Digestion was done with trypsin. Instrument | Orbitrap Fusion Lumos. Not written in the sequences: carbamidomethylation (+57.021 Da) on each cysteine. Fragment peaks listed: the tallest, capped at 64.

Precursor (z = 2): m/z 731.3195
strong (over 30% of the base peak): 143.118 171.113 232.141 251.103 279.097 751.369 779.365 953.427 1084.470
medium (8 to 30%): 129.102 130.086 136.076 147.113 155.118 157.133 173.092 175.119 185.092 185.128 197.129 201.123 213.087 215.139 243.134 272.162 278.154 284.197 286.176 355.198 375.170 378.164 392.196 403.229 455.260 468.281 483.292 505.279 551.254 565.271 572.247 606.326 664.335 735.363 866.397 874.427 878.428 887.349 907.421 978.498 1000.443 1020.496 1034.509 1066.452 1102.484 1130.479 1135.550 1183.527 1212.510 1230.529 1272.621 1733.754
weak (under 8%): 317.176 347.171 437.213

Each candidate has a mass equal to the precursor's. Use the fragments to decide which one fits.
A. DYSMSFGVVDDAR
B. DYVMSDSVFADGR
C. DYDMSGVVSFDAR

B

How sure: high, 99%
Interpreted peaks:
136.076,imm Y
175.119,y1
232.141,y2
251.103,a2
279.097,b2
347.171,y3
378.164,b3
565.271,y5
664.335,y6
751.369,y7
866.397,y8
953.427,y9
1066.452,y10-H2O
1084.470,y10
1183.527,y11
Likely co-fragmented peptide: GILATPDYSHTGELETLNMK, charge 3, m/z 730.70; its peaks: y1 147.113, b2 171.113, y2 278.154, b3 284.197, y3 392.196, y4 505.279, y5 606.326, y6 735.363, y9 1034.509, y11 1272.621